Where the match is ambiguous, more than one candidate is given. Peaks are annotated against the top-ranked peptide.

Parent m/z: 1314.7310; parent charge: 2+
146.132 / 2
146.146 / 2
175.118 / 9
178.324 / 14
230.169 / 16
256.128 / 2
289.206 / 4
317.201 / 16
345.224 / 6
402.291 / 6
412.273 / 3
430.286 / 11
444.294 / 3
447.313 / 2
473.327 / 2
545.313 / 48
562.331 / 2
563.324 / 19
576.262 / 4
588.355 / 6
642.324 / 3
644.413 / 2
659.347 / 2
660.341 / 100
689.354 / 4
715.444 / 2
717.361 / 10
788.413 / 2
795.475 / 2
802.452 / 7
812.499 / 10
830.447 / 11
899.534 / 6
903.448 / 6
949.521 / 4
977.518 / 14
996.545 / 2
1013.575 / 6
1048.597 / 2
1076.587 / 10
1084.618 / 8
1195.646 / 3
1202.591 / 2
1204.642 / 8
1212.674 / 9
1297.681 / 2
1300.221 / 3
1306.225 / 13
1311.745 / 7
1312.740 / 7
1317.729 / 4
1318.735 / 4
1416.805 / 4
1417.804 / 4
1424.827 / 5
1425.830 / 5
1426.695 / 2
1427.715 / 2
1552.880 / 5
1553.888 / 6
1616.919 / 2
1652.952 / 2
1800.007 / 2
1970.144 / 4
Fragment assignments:
mz,ion
175.12,y1 +R
345.22,y3 +GL
444.29,y4 +V
644.41,y6 +SL
715.44,y7 +A
812.50,y8 +P
899.53,y9 +S
1013.58,y10 +N
1084.62,y11 +A
1212.67,y12 +Q
1311.75,y13 +V
1424.83,y14 +L
1552.88,y15 +Q
317.20,b1 +[+229.1629]-S
430.29,b2 +I
545.31,b3 +D
660.34,b4 +N[+0.9840]
717.36,b5 +G
830.45,b6 +I
977.52,b7 +F
1076.59,b8 +V
1204.64,b9 +Q
1317.73,b10 +L
1416.81,b11 +V
795.48,y8-17
996.55,y10-17
1195.65,y12-17
412.27,b2-18
642.32,b4-18
289.21,a1
402.29,a2
802.45,a6
949.52,a7
1306.23,parent-17^2+
256.13,internal SPA
230.17,whole tag
1312.74,y13 M+1
1318.74,b10 M+1
1417.80,b11 M+1
1425.83,y14 M+1
1553.89,y15 M+1
Proposed sequence: [+229.1629]-SIDN[+0.9840]GIFVQLVQANSPASLVGLR [very high]
Modifications: a TMT 6/10/11-plex tag on the N-terminus and deamidation on N4 | Monoisotopic mass: 2627.4486 Da | Mass error: -0.4 ppm | Explained intensity: 82% | Bond coverage: 20 of 22 | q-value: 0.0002 | Protein: Syntenin-1 (SDCBP, O00560) | Location: 131-153 | Taxon: Homo sapiens

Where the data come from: Sample origin: Homo sapiens. Conditions of this sample: material: cultured cells. The proteins underwent trypsin digestion. Setup: Orbitrap Fusion Lumos, HCD.